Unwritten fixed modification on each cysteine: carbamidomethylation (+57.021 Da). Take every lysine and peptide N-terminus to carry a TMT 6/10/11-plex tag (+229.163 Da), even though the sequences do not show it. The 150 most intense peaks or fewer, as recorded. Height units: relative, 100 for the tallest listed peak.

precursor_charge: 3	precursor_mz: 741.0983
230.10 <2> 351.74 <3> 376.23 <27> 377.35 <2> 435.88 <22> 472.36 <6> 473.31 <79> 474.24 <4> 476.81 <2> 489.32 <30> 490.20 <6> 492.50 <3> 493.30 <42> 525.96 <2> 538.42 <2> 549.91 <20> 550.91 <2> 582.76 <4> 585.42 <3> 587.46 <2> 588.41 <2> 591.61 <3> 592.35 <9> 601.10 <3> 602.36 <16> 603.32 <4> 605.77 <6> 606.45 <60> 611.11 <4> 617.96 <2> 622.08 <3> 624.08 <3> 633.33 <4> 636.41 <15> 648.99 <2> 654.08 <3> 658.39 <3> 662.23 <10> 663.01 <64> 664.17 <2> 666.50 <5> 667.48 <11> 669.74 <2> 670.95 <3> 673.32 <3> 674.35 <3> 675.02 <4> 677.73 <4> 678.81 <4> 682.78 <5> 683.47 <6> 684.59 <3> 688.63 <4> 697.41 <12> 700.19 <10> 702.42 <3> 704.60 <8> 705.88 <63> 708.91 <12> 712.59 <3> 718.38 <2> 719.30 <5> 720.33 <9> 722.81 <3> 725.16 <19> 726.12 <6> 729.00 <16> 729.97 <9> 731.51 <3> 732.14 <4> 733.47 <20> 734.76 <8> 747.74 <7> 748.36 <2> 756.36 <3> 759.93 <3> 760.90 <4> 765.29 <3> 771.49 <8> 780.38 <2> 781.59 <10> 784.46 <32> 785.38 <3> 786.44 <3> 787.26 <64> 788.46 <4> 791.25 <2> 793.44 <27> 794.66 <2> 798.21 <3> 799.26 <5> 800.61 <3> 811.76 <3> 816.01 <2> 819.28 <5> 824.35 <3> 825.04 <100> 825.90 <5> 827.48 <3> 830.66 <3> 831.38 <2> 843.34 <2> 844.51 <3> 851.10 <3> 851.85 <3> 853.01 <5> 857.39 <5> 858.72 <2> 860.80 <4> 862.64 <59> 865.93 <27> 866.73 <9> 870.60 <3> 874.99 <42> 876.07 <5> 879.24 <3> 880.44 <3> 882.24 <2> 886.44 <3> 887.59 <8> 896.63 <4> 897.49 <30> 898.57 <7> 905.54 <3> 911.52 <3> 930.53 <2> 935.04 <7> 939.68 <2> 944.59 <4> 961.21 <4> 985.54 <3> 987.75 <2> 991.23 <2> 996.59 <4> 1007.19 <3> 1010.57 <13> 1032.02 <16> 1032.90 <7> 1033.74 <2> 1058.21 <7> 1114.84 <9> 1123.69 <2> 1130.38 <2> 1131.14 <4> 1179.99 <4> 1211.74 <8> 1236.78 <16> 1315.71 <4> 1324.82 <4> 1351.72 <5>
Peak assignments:
y1 376.23
y2 473.31
y3 636.41
y5 897.49
y6 1010.57
y7 1123.69
y8 1236.78
y9 1351.72
b2 658.39
b4 870.60
b4(2+) 435.88
b5 985.54
b5(2+) 493.30
b6(2+) 549.91
b7 1211.74
b7(2+) 606.45
b8 1324.82
b8(2+) 663.01
b10(2+) 793.44
b11(2+) 874.99
y9-H2O(2+) 667.48
b10-H2O(2+) 784.46
b11-H2O(2+) 865.93
y1 isotope 377.35
y2 isotope 474.24
y5 isotope 898.57
ID: AKPDDLLICTYPK, probability 0.99
Elemental formula: C93[13C]12H172N19[15N]3O27S
Theoretical neutral mass: 2220.2797 Da
Error: -3.0 ppm
Explained intensity: 39%
Bond coverage: 9 of 12
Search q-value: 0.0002
Stretches of unproven order: A1-K2, P3-D4, C9-T10

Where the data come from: The sample was obtained from Rattus norvegicus. Conditions of this sample: strain: Han Wistar (RjHan:WI); time: 12 weeks on diet; diet: CDAA and CSAA animals mixed in one TMT plex. Digestion enzyme: trypsin. Mass spectrometer Orbitrap Fusion Lumos, fragmentation CID. Fragment tolerance: 0.5 m/z.